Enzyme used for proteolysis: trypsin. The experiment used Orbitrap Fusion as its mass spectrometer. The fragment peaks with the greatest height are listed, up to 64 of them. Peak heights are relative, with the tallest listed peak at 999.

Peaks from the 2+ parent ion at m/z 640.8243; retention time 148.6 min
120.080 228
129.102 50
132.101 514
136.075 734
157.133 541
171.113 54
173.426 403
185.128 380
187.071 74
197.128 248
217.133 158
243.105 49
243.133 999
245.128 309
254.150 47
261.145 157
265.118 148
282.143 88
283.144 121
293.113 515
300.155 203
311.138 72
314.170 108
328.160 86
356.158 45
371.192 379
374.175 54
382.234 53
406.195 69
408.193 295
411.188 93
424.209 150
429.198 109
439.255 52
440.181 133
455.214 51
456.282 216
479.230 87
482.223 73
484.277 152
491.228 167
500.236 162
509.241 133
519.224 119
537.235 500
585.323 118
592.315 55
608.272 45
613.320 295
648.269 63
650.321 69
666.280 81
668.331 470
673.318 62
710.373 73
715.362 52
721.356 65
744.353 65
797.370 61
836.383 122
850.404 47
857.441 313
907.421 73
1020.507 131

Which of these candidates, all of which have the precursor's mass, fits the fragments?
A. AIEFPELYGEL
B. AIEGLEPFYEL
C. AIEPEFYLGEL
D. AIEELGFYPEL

Candidate B.

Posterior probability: 99%
Matched peaks: 120.080 (imm. F), 132.101 (y1), 136.075 (imm. Y), 157.133 (a2), 171.113 (internal GL), 185.128 (b2), 187.071 (internal EG), 217.133 (internal PF-28), 243.133 (y2-18), 245.128 (internal PF), 261.145 (y2), 265.118 (internal YE-28), 282.143 (internal IEG-18), 283.144 (internal FY-28), 293.113 (internal YE), 300.155 (internal IEG), 311.138 (internal FY), 314.170 (b3), 371.192 (b4), 406.195 (y3-18), 408.193 (internal PFY), 424.209 (y3), 429.198 (internal EGLE), 440.181 (internal FYE), 456.282 (a5), 484.277 (b5), 537.235 (internal EPFY), 585.323 (a6), 613.320 (b6), 650.321 (y5-18), 668.331 (y5), 710.373 (b7), 797.370 (y6), 857.441 (b8), 1020.507 (b9)